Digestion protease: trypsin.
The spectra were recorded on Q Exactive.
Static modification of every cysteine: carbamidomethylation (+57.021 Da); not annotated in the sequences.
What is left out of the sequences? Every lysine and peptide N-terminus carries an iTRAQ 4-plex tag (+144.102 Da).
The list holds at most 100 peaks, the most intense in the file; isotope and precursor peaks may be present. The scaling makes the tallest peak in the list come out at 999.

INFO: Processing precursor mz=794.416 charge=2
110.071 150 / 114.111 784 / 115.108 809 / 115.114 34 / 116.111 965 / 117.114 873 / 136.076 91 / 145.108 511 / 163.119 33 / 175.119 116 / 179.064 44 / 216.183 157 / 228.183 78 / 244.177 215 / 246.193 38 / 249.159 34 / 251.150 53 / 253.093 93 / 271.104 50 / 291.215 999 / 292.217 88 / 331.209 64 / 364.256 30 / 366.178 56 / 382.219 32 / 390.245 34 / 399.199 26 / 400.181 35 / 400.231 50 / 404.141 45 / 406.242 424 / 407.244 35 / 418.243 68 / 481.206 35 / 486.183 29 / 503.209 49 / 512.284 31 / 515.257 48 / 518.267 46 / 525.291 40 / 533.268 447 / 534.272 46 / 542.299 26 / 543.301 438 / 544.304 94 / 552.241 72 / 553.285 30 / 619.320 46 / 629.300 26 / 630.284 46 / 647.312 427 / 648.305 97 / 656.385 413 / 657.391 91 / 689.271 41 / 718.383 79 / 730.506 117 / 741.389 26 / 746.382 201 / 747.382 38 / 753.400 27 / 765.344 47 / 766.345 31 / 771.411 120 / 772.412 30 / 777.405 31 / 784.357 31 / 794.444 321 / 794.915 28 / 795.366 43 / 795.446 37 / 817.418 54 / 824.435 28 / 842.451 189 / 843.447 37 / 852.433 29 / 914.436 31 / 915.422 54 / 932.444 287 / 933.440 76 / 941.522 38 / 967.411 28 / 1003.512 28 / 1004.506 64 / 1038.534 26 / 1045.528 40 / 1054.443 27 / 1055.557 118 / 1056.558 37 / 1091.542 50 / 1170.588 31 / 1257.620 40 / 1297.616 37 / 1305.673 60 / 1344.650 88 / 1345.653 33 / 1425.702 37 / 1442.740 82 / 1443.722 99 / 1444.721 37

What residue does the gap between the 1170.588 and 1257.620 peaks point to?
Spacing 87.032 -> serine (S), residue mass 87.032.

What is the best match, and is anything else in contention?
1) VSSDNVADLHDK	99%

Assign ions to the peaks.
y1 +K at 291.215, y2 +D at 406.242, y3 +H at 543.301, y4 +L at 656.385, y5 +D at 771.411, y6 +A at 842.451, y7 +V at 941.522, y8 +N at 1055.557, y9 +D at 1170.588, y10 +S at 1257.620, y11 +S at 1344.650, b1 +V at 244.177, b2 +S at 331.209, b3 +S at 418.243, b4 +D at 533.268, b5 +N at 647.312, b6 +V at 746.382, b7 +A at 817.418, b8 +D at 932.444, b9 +L at 1045.528, b11 +HD at 1297.616, y3-H2O at 525.291, y5-H2O at 753.400, y6-H2O at 824.435, y8-NH3 at 1038.534, b3-H2O at 400.231, b4-H2O at 515.257, b5-H2O at 629.300, b5-NH3 at 630.284, b8-H2O at 914.436, b8-NH3 at 915.422, a1 at 216.183, a3 at 390.245, a5 at 619.320, a6 at 718.383, internal LH at 251.150, internal HD at 253.093, internal DLH at 366.178, internal DNVA at 400.181, internal SSDN at 404.141, internal DLHD at 481.206, imm H at 110.071, whole tag at 145.108, reporter ion at 114.111, reporter ion at 115.108, reporter ion at 115.114, reporter ion at 116.111, reporter ion at 117.114, y1 M+1 at 292.217, y2 M+1 at 407.244, b4 M+1 at 534.272, y3 M+1 at 544.304, y4 M+1 at 657.391, b6 M+1 at 747.382, y5 M+1 at 772.412, y6 M+1 at 843.447, b8 M+1 at 933.440, y8 M+1 at 1056.558, y11 M+1 at 1345.653

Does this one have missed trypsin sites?
The peptide contains none.

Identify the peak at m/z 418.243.
m/z 418.243: b3, the first 3 residues (VSS), charge 1+.

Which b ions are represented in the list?
b1, b2, b3, b4, b5, b6, b7, b8, b9 and b11.

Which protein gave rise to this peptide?
Proteasome subunit beta type-5 (Psmb5, O55234), residues 246 to 257.